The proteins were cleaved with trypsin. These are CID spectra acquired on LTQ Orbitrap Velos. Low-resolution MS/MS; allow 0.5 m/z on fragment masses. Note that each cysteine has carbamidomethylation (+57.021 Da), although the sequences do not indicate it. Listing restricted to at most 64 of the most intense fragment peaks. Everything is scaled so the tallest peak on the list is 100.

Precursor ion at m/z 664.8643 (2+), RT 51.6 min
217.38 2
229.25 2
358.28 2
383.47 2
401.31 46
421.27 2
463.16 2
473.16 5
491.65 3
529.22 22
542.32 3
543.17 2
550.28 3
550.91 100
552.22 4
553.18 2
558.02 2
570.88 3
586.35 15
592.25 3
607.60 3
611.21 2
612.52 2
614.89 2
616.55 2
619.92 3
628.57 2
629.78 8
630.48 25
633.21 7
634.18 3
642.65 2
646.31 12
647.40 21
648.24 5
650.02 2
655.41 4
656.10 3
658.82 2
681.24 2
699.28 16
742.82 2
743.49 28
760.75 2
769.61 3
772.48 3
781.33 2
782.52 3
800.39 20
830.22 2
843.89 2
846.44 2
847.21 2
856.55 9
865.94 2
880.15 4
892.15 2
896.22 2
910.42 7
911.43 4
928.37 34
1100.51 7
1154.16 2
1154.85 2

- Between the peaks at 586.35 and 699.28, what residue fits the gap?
  Difference 112.93, in line with leucine or isoleucine (L/I) (residue mass 113.08).

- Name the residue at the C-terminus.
  Arginine (R)

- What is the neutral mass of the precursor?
  1327.714 Da, from (m/z − 1.00728) × 2.

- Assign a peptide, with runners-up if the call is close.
  DLPFIITQPER
Estimated probability: 0.99

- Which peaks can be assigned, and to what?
  401.31 (y3) | 473.16 (b4) | 529.22 (y4) | 550.91 (y9(2+)) | 586.35 (b5) | 630.48 (y5) | 699.28 (b6) | 743.49 (y6) | 772.48 (a7) | 782.52 (b7-H2O) | 800.39 (b7) | 856.55 (y7) | 910.42 (b8-H2O) | 928.37 (b8) | 1100.51 (y9)

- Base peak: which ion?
  That peak, m/z 550.91, is y9(2+): the last 9 residues (PFIITQPER), charge 2+.

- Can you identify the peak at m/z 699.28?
  m/z 699.28 corresponds to b6, i.e. the first 6 residues (DLPFII), charge 1+.